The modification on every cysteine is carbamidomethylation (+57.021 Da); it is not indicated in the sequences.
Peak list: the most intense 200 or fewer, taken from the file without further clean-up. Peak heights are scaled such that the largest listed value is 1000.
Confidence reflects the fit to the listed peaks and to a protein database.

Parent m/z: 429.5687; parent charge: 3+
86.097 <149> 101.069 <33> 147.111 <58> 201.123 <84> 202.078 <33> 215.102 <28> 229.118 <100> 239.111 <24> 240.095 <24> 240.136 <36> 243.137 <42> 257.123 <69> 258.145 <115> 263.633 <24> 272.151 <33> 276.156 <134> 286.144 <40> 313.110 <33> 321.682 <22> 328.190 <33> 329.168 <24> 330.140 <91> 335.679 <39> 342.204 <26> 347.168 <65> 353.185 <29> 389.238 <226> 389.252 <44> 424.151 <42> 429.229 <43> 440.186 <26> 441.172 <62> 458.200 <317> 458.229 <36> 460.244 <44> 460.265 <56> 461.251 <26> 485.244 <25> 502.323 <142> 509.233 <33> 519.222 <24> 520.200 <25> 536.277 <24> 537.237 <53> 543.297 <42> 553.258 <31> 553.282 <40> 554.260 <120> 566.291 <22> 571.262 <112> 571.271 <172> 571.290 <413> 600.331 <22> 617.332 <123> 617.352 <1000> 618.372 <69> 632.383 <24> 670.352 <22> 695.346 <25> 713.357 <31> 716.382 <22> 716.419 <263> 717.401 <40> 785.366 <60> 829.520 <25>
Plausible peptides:
1. SNQQLVDIIEK - 0.99
Theoretical neutral mass: 1285.6878 Da; Intensity explained: 68%; Protein match: Proteasome activator complex subunit 3 (PSME3, P61289); Residues whose order the peaks leave open: N2-Q3
What each peak is:
mz,ion
86.10,immonium L/I
147.11,y1
201.12,DI-CO internal
215.10,VD internal
229.12,DI internal
257.12,QQ internal
258.15,y2-H2O
276.16,y2
313.11,b3-NH3
330.14,b3
342.20,DII internal
389.24,y3
440.19,b4-H2O
441.17,b4-NH3
458.20,b4
502.32,y4
553.28,b5-H2O
554.26,b5-NH3
571.29,b5
600.33,y10++
617.35,y5
670.35,b6
716.42,y6
785.37,b7

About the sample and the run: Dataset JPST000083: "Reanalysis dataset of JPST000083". The sample was obtained from Homo sapiens. Conditions of this sample: strain: 414C2 induced pluripotent stem cell line; material: cells. Digestion of the proteins employed trypsin. Analysis was carried out on TripleTOF 5600.